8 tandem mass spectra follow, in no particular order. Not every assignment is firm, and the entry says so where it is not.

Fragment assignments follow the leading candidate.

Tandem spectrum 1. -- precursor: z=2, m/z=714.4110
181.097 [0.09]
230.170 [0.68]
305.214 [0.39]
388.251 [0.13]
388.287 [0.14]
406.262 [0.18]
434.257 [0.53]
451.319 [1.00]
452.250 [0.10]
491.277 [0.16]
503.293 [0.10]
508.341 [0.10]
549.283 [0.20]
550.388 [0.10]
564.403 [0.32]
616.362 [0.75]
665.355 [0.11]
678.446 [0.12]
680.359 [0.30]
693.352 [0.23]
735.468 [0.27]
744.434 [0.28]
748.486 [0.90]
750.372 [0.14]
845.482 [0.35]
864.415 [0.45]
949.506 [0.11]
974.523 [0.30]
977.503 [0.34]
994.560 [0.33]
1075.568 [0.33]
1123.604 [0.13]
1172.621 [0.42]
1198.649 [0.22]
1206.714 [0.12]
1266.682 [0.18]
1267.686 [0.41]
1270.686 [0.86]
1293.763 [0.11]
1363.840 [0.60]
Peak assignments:
mz,ion
451.319,y1
564.403,y2
678.446,y3
735.468,y4
994.560,y6
434.257,b1
491.277,b2
693.352,b3
750.372,b4
864.415,b5
977.503,b6
406.262,a1
665.355,a3
949.506,a6
305.214,cleaved tag
Suggested sequence: (+304.21)-EGW(+15.99)GNLK(+304.21)
Confidence: 90%
Elemental formula: C52[13C]14H104N12[15N]4O18 | Theoretical neutral mass: 1426.8066 Da | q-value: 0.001 | Protein match: Acyl-coenzyme A synthetase ACSM3, mitochondrial (Acsm3, Q3UNX5)

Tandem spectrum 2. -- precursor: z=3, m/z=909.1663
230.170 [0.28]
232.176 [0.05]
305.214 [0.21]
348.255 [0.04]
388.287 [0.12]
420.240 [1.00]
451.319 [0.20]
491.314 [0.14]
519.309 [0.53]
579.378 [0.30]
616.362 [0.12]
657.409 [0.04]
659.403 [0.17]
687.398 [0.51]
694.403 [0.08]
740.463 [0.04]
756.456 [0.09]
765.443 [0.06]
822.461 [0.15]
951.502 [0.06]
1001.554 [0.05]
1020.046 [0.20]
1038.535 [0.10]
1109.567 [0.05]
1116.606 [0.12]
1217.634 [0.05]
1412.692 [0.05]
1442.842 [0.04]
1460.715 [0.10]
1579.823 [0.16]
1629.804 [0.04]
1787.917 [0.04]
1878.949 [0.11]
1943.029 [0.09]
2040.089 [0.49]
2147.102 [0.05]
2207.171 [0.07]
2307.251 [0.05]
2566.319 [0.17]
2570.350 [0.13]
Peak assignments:
mz,ion
451.319,y1
579.378,y2
694.403,y3
765.443,y4
822.461,y5
951.502,y6
1038.535,y7
1109.567,y8
1020.046,y14++
2207.171,y16
420.240,b1
519.309,b2
616.362,b3
687.398,b4
657.409,b7++
1442.842,b8
2147.102,b16
1943.029,b14-H2O
491.314,a2
659.403,a4
756.456,int PPK(+304.21)E
305.214,cleaved tag
Suggested sequence: (+304.21)-DVPAPPK(+304.21)ESSASEGADQK(+304.21)
Confidence: 99%
Elemental formula: C99[13C]21H196N24[15N]6O40 | Theoretical neutral mass: 2724.4752 Da | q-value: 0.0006

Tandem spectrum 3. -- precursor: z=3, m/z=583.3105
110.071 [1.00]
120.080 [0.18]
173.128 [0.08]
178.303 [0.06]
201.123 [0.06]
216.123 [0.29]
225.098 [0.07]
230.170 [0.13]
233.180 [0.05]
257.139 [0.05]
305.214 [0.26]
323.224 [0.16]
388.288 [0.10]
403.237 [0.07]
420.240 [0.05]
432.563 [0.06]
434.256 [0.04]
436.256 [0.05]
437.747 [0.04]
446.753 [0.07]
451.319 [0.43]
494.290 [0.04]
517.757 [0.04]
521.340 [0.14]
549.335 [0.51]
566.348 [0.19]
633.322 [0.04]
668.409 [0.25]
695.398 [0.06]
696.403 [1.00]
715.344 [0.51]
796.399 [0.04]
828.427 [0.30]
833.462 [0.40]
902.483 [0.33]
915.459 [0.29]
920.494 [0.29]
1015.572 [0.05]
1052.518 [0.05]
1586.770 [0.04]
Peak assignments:
mz,ion
451.319,y1
566.348,y2
715.344,y3
828.427,y4
915.459,y5
1052.518,y6
549.335,b2
696.403,b3
833.462,b4
920.494,b5
517.757,y6-H2O++
902.483,b5-H2O
1015.572,b6-H2O
521.340,a2
668.409,a3
173.128,int SL-CO
201.123,int SL
225.098,int HS
110.071,H immonium
120.080,F immonium
305.214,cleaved tag
Suggested sequence: [+304.2071]-PFFHSLC[+45.9877]DK[+304.2071]
Confidence: 90%
Protein match: Thioredoxin (Txn, P10639)

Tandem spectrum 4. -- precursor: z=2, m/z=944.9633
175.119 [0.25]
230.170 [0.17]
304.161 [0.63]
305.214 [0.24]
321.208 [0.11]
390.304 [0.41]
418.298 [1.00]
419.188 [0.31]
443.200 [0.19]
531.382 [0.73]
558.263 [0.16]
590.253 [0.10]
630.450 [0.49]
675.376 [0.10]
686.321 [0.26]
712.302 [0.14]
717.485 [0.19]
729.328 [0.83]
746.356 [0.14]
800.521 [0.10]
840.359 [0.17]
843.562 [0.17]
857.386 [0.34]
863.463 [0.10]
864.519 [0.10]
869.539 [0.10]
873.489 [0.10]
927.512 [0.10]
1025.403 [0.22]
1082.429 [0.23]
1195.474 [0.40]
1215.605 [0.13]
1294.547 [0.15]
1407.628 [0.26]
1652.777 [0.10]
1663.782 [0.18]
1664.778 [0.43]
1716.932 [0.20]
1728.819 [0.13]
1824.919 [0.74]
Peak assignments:
mz,ion
175.119,y1
304.161,y2
419.188,y3
746.356,y6
418.298,b1
531.382,b2
630.450,b3
717.485,b4
864.519,b5
558.263,y4-NH3
729.328,y6-NH3
857.386,y7-NH3
800.521,b5-CH4SO
390.304,a1
443.200,int GNRD
305.214,cleaved tag
Suggested sequence: [+304.2071]-LLVSM[+15.9949]C[+45.9877]QGNRDER at M+2
Confidence: 85%
Protein match: Annexin A7 (Anxa7, Q07076)

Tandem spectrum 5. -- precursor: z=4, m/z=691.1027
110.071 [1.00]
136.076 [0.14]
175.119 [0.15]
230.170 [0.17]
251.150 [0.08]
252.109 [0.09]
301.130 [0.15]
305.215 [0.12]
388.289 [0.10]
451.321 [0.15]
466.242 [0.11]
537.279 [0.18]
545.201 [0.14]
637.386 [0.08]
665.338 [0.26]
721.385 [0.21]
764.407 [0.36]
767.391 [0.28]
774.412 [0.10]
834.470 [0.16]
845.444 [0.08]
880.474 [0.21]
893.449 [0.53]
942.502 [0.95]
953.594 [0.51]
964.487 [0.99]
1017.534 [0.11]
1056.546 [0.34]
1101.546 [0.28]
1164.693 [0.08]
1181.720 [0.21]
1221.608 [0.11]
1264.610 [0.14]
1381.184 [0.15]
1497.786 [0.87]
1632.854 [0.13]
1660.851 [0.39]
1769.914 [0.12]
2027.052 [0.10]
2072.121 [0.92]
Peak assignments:
mz,ion
175.119,y1
466.242,y4
537.279,y5
665.338,y6
764.407,y7
893.449,y8
964.487,y9
1101.546,y10
1264.610,y11
953.594,b3
1164.693,b5
1497.786,b7
1660.851,b8
1632.854,a8
301.130,int YH
545.201,int PNW(+31.99)D
110.071,H immonium
136.076,Y immonium
305.215,cleaved tag
Suggested sequence: (+304.21)-SEK(+304.21)PNW(+31.99)DYHAEVQAFGSR
Confidence: 85%
Elemental formula: C110[13C]14H183N29[15N]4O38 | Theoretical neutral mass: 2760.3753 Da | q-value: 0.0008 | Protein match: Large ribosomal subunit protein mL44 (Mrpl44, Q9CY73)

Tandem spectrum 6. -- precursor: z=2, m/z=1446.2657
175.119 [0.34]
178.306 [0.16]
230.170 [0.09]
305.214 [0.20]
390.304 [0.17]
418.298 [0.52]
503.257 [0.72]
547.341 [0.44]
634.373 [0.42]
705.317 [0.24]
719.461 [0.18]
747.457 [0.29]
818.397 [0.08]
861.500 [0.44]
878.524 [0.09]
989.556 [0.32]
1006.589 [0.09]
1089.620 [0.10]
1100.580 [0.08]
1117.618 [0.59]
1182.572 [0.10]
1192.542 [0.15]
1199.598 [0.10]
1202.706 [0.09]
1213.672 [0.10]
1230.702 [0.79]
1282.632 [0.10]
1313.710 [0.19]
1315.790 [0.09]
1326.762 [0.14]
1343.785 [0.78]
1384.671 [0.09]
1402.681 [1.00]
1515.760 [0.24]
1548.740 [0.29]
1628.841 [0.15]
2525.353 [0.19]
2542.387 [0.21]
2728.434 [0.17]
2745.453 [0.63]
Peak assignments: -
Suggested sequence: not identified

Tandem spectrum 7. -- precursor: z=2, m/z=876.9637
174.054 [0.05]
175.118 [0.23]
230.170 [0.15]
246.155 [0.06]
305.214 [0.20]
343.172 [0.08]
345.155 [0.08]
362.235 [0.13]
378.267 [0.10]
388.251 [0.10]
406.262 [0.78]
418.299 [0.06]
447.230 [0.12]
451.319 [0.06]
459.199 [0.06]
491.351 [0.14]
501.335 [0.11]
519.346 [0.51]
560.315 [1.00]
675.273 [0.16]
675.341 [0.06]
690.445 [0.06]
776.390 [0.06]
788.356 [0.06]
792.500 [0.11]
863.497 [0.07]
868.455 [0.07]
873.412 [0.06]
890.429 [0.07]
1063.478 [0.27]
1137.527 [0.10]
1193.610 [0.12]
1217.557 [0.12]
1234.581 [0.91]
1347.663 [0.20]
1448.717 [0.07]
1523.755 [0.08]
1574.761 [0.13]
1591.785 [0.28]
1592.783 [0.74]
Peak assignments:
mz,ion
175.118,y1
246.155,y2
447.230,y4
560.315,y5
675.341,y6
776.390,y7
890.429,y8
1137.527,y10
1234.581,y11
1347.663,y12
406.262,b1
519.346,b2
863.497,b5
1193.610,b8
343.172,y3-NH3
873.412,y8-NH3
1063.478,y9-NH3
1217.557,y11-NH3
501.335,b2-H2O
378.267,a1
491.351,a2
868.455,p-NH3++
345.155,int PGW(+3.99)
459.199,int PGW(+3.99)N
675.273,int PGW(+3.99)NTD
305.214,cleaved tag
Suggested sequence: (+304.21)-TLPGW(+3.99)NTDISNAR
Confidence: 90%
Elemental formula: C69[13C]7H122N20[15N]2O25 | Theoretical neutral mass: 1751.9127 Da | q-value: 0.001 | Protein match: Adenylosuccinate synthetase isozyme 2 (Adss2, P46664)

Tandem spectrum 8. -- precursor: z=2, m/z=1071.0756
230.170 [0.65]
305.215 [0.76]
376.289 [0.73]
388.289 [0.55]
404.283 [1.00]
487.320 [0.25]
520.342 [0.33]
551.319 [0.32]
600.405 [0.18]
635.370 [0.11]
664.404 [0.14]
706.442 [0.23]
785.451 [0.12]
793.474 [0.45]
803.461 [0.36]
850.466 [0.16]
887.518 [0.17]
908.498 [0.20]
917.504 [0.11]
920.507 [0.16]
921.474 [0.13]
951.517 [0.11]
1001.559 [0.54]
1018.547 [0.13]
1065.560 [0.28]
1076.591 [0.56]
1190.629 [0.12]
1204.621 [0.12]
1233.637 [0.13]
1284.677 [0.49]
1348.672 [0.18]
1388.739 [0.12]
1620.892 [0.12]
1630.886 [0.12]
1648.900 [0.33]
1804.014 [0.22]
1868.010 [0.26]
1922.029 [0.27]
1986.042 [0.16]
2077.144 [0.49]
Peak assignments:
mz,ion
706.442,y4
793.474,y5
908.498,y6
1076.591,y8
1190.629,y9
404.283,b1
551.319,b2
664.404,b3
850.466,b5
951.517,b6
1065.560,b7
1233.637,b9
1348.672,b10
1868.010,b12
487.320,b2-CH4SO
600.405,b3-CH4SO
887.518,b6-CH4SO
1001.559,b7-CH4SO
1284.677,b10-CH4SO
1804.014,b12-CH4SO
376.289,a1
520.342,int SK(+304.21)
635.370,int DSK(+304.21)
803.461,int PADSK(+304.21)
305.215,cleaved tag
Suggested sequence: (+304.21)-VM(+15.99)LGETNPADSK(+304.21)PGT
Confidence: 99%
Elemental formula: C79[13C]14H155N19[15N]4O31S | Theoretical neutral mass: 2140.1331 Da | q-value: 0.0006

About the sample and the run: Organism: Mus musculus. Proteolytic enzyme: trypsin. The experiment used Orbitrap Fusion Lumos as its mass spectrometer.